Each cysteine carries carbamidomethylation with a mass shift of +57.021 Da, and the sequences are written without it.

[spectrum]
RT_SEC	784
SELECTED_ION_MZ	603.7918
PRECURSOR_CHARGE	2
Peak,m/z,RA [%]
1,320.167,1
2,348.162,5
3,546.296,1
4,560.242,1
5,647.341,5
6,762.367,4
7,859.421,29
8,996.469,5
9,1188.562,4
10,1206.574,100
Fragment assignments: 1206.574 is precursor; 859.421 is y8; 996.469 is y9; 348.162 is b3; 647.341 is y6; 762.367 is y7; 320.167 is a3; 546.296 is y5; 560.242 is b5
First choice: (-17.03)-QVHPDTGISNR
Est. probability: 0.99
Mods: cyclisation to pyroglutamate on the N-terminus
Chemical formula: C50H79N17O18
Mass error: -8.2 ppm
Share of listed intensity explained: 97%
Bonds covered: 5 of 10
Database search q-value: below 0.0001
Protein match: Histone H2B (PDIGIT_LOCUS12073, A0A9W4UPU9)
Order not shown by the fragments: Q1-V2, G7-R11

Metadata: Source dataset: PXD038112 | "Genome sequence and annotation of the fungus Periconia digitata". Biological source: Periconia digitata. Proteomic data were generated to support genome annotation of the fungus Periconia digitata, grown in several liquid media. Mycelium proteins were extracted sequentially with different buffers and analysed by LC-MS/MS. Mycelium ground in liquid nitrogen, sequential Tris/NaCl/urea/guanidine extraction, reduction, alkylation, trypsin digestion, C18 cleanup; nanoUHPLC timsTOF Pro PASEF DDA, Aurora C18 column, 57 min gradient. Conditions of this sample: strain: Y3 (CNCM I-4278); material: mycelium. Digestion enzyme: trypsin. Source instrument: timsTOF Pro.